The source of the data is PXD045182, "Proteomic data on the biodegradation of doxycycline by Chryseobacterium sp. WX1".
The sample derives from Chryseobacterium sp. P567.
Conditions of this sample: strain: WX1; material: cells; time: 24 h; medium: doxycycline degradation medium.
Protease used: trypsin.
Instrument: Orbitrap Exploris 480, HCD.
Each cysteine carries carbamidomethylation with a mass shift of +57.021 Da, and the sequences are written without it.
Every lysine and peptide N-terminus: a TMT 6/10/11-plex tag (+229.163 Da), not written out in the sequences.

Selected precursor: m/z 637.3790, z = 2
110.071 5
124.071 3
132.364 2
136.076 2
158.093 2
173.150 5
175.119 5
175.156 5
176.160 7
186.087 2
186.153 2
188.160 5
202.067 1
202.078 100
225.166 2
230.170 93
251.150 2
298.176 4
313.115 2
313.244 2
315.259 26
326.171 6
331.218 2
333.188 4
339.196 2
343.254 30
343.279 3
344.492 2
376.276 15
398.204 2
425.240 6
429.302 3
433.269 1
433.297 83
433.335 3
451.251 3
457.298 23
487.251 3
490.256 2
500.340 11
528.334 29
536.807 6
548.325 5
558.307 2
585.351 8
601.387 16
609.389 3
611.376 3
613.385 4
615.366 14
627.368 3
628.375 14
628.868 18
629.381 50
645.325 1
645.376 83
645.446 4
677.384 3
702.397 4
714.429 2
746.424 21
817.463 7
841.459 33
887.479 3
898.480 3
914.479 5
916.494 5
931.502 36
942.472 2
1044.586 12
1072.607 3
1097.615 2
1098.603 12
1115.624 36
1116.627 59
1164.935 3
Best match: INATPDGK (0.99)
Molecular formula: C50[13C]8H98N12[15N]2O17 | Error: -0.7 ppm | Matched intensity: 62% | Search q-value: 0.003 | Measured neutral mass: 1272.743 Da | Peptide ends: one end was not made by the enzyme
Labelled peaks: internal-NA-28 158.093, internal-NA 186.087, cleaved tag 230.170, a1 315.259, b1 343.254, y1 376.276, a2 429.302, y2 433.297, b2 457.298, a3 500.340, b3 528.334, y3 548.325, a4 601.387, b4-18 611.376, y4-18 627.368, precursor-18^2 628.375, precursor-17^2 628.868, b4 629.381, y4 645.376, y5 746.424, y6 817.463, b6 841.459, b7 898.480, y7-17 914.479, y7 931.502